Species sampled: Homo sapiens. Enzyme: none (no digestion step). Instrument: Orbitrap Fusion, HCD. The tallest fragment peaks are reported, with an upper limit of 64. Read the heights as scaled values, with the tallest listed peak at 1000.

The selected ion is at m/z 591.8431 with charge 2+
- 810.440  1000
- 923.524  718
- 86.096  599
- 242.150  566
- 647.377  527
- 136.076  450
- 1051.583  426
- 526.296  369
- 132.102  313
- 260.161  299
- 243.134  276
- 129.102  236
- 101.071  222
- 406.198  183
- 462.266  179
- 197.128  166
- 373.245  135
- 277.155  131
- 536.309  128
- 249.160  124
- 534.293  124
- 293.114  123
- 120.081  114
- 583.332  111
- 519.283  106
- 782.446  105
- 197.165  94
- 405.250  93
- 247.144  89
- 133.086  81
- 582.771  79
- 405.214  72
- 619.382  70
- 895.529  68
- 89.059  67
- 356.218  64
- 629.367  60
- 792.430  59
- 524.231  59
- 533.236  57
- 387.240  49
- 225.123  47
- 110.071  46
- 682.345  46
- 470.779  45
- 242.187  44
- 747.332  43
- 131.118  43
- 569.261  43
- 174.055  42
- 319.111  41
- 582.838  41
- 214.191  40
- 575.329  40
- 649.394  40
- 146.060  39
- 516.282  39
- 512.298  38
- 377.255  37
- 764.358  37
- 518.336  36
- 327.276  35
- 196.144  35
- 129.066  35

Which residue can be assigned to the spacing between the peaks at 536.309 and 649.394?
They sit 113.085 apart, and that matches leucine or isoleucine (L/I) (residue mass 113.084).

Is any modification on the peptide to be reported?
Nope.

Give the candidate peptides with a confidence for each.
KLYELYLQL
Certainty: firm

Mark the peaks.
86.096 immonium L/I, 101.071 immonium Q, 132.102 y1+, 136.076 immonium Y, 214.191 a2+, 242.150 y2-H2O+, 242.187 b2+, 243.134 y2-NH3+, 249.160 LY-CO internal, 260.161 y2+, 277.155 LY internal, 293.114 YE internal, 356.218 y3-NH3+, 373.245 y3+, 377.255 a3+, 387.240 b3-H2O+, 405.214 YLQ internal, 405.250 b3+, 406.198 LYE internal, 462.266 b7++, 516.282 b4-H2O+, 519.283 y4-NH3+, 526.296 b8++, 534.293 b4+, 536.309 y4+, 569.261 YELY internal, 582.838 prec-H2O++, 583.332 prec-NH3++, 619.382 a5+, 629.367 b5-H2O+, 647.377 b5+, 649.394 y5+, 782.446 a6+, 792.430 b6-H2O+, 810.440 b6+, 895.529 a7+, 923.524 b7+, 1051.583 b8+

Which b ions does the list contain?
b2, b3, b4, b5, b6, b7 and b8.

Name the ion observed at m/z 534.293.
m/z: 534.293 | Ion: b4+ | Description: the first 4 residues (KLYE), charge 1+